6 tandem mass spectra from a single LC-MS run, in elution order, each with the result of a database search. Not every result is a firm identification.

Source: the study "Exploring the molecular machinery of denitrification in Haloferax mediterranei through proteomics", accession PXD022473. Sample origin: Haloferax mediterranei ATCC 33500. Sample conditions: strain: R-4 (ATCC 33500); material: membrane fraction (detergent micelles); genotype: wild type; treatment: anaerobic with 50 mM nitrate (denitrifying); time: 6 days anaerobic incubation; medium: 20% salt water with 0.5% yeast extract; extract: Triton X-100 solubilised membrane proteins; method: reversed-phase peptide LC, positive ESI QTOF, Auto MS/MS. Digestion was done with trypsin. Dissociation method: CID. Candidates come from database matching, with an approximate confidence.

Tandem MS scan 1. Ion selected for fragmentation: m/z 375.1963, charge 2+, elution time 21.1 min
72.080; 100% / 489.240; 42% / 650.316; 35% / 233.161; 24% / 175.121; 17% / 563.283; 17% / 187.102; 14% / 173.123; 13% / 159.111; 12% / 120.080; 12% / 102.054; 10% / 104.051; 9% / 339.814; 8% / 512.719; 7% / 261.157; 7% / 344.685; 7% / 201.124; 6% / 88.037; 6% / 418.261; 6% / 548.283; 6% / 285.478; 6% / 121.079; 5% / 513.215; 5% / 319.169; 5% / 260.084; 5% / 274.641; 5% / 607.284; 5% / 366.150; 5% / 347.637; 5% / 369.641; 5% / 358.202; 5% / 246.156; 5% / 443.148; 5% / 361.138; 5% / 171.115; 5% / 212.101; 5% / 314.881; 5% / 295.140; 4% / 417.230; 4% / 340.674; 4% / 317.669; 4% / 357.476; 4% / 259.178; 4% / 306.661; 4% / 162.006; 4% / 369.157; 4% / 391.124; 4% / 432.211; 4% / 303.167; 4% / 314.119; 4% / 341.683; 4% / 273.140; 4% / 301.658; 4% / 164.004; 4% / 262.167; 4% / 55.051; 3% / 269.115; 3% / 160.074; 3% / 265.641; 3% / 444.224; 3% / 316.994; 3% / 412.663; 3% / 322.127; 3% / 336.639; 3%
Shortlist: none found

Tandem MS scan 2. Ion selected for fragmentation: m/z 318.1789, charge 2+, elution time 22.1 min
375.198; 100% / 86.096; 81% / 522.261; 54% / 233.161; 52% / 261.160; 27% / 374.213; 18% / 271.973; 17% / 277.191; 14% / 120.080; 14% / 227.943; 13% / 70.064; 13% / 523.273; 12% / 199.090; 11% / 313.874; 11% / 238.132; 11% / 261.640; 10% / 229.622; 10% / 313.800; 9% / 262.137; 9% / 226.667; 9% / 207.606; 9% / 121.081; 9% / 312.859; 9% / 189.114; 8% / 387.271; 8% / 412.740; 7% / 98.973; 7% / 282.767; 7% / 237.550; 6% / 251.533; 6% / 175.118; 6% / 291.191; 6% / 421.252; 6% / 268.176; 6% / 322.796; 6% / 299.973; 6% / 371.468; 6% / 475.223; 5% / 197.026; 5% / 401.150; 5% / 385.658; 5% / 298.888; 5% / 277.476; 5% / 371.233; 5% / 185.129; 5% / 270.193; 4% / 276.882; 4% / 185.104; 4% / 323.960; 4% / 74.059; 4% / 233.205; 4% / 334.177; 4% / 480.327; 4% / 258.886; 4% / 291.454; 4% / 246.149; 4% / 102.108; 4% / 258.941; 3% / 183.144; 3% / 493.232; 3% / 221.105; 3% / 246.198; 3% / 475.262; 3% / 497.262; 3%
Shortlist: not identified

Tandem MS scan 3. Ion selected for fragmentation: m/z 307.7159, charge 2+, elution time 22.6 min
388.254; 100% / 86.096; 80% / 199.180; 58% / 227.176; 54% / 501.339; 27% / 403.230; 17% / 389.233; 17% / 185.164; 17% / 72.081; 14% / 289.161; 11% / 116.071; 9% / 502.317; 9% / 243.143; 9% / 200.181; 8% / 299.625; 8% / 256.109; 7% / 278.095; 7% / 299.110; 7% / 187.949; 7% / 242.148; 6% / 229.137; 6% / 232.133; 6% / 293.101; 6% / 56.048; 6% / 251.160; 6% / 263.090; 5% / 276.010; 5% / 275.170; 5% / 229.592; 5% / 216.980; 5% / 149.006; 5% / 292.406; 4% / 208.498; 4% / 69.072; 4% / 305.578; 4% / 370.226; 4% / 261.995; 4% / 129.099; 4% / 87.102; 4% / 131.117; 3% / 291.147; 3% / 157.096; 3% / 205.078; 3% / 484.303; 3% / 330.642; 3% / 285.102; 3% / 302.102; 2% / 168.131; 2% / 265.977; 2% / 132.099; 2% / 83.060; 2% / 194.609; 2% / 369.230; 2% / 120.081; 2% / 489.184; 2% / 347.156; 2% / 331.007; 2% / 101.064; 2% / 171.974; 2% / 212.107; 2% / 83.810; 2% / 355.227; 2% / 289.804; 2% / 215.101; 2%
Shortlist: unassigned

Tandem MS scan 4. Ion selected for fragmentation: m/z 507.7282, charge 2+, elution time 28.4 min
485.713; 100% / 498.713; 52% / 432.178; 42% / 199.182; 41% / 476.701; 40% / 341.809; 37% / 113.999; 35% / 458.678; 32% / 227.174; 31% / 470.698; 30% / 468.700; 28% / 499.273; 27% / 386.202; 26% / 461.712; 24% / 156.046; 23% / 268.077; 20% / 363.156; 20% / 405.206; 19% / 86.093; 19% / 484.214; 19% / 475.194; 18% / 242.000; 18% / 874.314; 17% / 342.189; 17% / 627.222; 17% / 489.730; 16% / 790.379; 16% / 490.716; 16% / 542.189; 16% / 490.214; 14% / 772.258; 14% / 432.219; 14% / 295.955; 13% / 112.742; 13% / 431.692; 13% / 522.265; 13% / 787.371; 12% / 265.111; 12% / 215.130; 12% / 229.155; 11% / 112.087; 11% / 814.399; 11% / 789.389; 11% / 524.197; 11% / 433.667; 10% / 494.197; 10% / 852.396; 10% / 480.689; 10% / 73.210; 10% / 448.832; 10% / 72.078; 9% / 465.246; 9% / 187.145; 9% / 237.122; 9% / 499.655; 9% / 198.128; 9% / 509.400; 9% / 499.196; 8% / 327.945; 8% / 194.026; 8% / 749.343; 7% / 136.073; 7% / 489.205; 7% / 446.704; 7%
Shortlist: not identified

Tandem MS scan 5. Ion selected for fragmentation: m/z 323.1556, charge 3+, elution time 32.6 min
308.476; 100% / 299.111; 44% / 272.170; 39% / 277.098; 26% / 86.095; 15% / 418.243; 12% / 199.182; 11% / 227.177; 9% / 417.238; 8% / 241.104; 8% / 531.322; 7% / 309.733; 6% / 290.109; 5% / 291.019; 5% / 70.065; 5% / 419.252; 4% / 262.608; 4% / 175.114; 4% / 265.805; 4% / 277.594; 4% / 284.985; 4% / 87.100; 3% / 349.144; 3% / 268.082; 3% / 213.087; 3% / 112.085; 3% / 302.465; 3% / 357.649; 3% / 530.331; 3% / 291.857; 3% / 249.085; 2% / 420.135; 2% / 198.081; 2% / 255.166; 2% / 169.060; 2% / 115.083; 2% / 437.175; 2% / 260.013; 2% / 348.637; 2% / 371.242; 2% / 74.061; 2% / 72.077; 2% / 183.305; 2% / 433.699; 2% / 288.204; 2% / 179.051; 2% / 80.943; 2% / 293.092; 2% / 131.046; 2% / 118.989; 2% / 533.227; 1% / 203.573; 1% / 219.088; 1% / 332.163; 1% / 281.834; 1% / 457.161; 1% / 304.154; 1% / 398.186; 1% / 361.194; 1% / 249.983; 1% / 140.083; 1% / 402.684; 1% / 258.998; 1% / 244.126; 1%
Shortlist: not identified

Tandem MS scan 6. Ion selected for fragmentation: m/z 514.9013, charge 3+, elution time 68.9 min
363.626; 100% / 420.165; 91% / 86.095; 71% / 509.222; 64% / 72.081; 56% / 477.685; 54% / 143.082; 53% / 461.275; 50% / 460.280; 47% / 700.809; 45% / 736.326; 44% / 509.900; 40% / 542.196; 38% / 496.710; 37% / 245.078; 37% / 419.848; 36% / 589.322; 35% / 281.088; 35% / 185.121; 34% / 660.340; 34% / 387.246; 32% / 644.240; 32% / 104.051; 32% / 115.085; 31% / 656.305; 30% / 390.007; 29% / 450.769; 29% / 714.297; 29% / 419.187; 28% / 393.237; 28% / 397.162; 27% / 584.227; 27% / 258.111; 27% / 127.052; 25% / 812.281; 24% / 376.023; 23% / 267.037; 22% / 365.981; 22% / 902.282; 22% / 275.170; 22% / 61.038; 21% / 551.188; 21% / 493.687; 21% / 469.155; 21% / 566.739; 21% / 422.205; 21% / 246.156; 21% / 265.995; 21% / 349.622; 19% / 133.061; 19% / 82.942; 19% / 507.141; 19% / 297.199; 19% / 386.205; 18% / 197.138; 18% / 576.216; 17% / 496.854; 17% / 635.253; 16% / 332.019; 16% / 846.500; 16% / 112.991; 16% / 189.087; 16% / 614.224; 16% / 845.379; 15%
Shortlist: no confident match